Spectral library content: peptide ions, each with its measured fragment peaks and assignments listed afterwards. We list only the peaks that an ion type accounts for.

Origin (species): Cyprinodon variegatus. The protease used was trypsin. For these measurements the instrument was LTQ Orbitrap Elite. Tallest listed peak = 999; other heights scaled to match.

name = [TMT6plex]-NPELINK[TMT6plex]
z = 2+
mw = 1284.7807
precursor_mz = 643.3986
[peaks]
230.171   999 <intact tag>
316.218   247 <a1>
340.187   154 <int. PEL>
344.213   419 <b1>
376.276   142 <y1>
473.292   22 <y2-NH3>
490.319   252 <y2>
542.314   86 <a3>
570.308   259 <b3>
603.403   144 <y3>
655.400   53 <a4>
683.393   193 <b4>
716.487   132 <y4>
768.480   20 <a5>
796.476   75 <b5>
845.531   40 <y5>
910.519   26 <b6>
925.553   20 <y6-NH3>
942.581   246 <y6>
1285.792   292 <p>
Reliability: near certain

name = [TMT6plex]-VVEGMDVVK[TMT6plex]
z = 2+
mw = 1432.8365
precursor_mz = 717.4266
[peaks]
230.170   999 <intact tag>
286.140   37 <int. VEG>
301.244   361 <a1>
304.097   38 <int. GMD>
329.239   456 <b1>
376.276   281 <y1>
400.312   57 <a2>
403.165   16 <int. GMDV>
428.307   190 <b2>
433.138   57 <int. EGMD>
475.344   144 <y2>
529.354   51 <a3>
557.350   175 <b3>
574.413   163 <y3>
614.372   110 <b4>
689.439   58 <y4>
745.410   58 <b5>
820.483   36 <y5>
860.438   520 <b6>
877.501   107 <y6>
931.514   35 <a7>
959.508   118 <b7>
1006.543   100 <y7>
1058.577   57 <b8>
1105.609   113 <y8>
1433.839   323 <p>
Reliability: near certain

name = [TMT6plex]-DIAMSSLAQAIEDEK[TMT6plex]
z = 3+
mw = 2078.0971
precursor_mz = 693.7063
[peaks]
101.071   245 <Imm-Q>
104.053   344 <Imm-M>
230.171   467 <intact tag>
505.319   332 <y2>
529.319   508 <b3>
620.347   393 <y3>
660.360   411 <b4>
747.391   714 <b5>
749.388   770 <y4>
816.411   999 <b6-H2O>
834.422   993 <b6>
862.473   337 <y5>
Reliability: near certain

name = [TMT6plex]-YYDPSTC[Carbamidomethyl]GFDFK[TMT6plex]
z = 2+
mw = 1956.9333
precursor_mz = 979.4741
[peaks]
136.076   65 <Imm-Y>
230.171   999 <intact tag>
365.239   266 <a1>
376.278   114 <y1>
393.235   173 <b1>
523.346   144 <y2>
556.299   92 <b2>
638.374   80 <y3>
671.323   634 <b3>
842.462   71 <y5>
Reliability: near certain

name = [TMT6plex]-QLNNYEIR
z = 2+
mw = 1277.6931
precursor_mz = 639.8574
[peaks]
112.087   46 <Imm-R-NH3>
136.076   378 <Imm-Y>
158.092   127 <y1-NH3>
175.119   525 <y1>
230.170   999 <intact tag>
271.176   129 <y2-NH3>
288.203   436 <y2>
330.234   215 <a1>
342.177   72 <int. LNN>
358.229   329 <b1>
417.246   57 <y3>
471.312   182 <b2>
521.199   47 <int. NNYE>
585.355   286 <b3>
671.404   88 <a4>
677.324   47 <y5-NH3>
682.372   60 <b4-NH3>
699.398   477 <b4>
791.364   63 <y6-NH3>
808.391   97 <y6>
834.468   129 <a5>
862.464   105 <b5>
921.470   161 <y7>
963.512   71 <a6>
991.503   122 <b6>
1278.707   554 <p>
Reliability: near certain